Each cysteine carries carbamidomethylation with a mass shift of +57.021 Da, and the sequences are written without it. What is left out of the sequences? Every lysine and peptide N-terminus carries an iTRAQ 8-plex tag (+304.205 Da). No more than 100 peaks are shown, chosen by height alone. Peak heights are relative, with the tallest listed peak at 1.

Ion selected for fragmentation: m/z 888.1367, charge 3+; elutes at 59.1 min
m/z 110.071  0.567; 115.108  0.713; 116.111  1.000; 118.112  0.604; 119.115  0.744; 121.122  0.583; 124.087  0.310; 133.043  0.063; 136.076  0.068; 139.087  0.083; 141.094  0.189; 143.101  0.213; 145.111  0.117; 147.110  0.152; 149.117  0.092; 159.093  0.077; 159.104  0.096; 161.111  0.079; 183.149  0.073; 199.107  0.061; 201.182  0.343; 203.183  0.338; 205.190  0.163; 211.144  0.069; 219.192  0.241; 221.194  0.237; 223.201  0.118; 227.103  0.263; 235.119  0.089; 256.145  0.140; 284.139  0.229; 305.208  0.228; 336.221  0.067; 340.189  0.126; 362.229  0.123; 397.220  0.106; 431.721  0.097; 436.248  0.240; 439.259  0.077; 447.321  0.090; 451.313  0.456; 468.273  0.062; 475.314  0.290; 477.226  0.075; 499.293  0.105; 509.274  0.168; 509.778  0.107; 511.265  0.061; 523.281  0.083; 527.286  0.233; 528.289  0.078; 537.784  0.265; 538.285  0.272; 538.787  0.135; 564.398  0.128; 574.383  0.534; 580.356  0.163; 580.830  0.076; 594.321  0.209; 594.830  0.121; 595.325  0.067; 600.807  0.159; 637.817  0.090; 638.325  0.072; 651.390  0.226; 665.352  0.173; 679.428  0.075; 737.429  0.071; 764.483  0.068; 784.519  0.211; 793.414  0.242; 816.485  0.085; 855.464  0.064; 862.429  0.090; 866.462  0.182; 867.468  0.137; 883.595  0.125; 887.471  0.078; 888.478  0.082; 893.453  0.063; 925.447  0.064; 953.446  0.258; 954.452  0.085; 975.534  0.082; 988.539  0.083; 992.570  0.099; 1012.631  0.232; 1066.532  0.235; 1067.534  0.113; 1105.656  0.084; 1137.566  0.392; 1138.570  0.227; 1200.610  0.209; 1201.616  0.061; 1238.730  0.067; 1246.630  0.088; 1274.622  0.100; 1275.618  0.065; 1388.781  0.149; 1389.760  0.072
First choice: MSAAQCLAHPWLNNLAEK
ID confidence: 0.99
Calculated mass: 2661.3981 Da
Share of listed intensity explained: 48%
Bonds covered: 15 of 17
Observed mass: 2661.388 Da
Stretches of unproven order: P10-W11
Annotation:
mz,ion
451.313,y1+ +K
580.356,y2+ +E
651.390,y3+ +A
764.483,y4+ +L
992.570,y6+ +NN
1105.656,y7+ +L
1388.781,y9+ +PW
436.248,b1+ +M
523.281,b2+ +S
594.321,b3+ +A
665.352,b4+ +A
793.414,b5+ +Q
953.446,b6+ +C
1066.532,b7+ +L
1137.566,b8+ +A
1274.622,b9+ +H
637.817,b9++
975.534,y6-NH3+
925.447,a6+
1246.630,a9+
397.220,internal PWL
511.265,internal PWLN
110.071,imm(H)
133.043,imm(C(cam))
159.093,imm(W)
115.108,reporter ion
116.111,reporter ion
118.112,reporter ion
119.115,reporter ion
121.122,reporter ion
595.325,b3+ isotope
954.452,b6+ isotope
1067.534,b7+ isotope
1138.570,b8+ isotope
1275.618,b9+ isotope

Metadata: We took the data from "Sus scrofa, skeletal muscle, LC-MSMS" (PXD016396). The sample was obtained from Sus scrofa domesticus. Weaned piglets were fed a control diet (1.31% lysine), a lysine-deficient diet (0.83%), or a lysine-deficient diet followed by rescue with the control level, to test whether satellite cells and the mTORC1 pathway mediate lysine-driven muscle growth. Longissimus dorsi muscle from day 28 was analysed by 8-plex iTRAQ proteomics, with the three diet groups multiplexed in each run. The sample: run type: fraction series; strain: Duroc x Landrace x Large White crossbred; material: longissimus dorsi skeletal muscle; multiplexed diets: control (1.31% lysine), lysine deficiency (0.83% lysine), lysine rescue, pooled reference; fraction: 10. Digested with trypsin. Instrument and fragmentation method: Orbitrap Fusion, HCD.